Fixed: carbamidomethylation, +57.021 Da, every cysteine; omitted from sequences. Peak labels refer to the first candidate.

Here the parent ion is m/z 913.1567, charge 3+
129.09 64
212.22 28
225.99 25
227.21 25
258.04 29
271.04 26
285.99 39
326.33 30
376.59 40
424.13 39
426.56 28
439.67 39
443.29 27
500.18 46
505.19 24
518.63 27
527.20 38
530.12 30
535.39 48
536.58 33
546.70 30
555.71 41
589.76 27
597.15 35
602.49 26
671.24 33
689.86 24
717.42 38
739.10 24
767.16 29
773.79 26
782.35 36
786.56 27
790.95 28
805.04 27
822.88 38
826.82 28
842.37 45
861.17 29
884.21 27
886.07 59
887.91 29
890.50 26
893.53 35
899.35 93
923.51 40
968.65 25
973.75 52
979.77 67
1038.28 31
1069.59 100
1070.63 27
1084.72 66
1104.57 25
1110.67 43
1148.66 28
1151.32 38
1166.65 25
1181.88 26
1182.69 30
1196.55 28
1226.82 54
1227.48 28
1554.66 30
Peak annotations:
602.49,y5
717.42,y6 +D
1069.59,y10
535.39,y10^2
1182.69,y11 +L
979.77,y18^2
1084.72,y20^2 +PL
1148.66,y21^2 +Q
1226.82,y23^2 +GV
861.17,y24^3 +K
893.53,b8
505.19,b9^2 +D
589.76,b11^2 +AV
129.09,y1-18
258.04,a2
285.99,b2 or b5^2
443.29,y8^2 or y12-18^3
826.82,b23^3 or b15-17^2
1070.63,y10 iso1
Candidate: [+43.0058]-NKGVQPLLDAVVDYLPSPADRGEIK 60%; NK[+43.0058]GVQPLLDAVVDYLPSPADRGEIK 20%
The site of the modification is ambiguous.
Precursor neutral mass: 2736.448 Da

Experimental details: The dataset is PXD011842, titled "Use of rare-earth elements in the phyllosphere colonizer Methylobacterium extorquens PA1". Sample: Methylorubrum extorquens PA1. Sample conditions: strain: PA1; material: bacterial cells. Protease used: trypsin. Precursors were fragmented using HCD; instrument: Orbitrap Fusion. The fragment scans are low resolution (about ±0.5 m/z).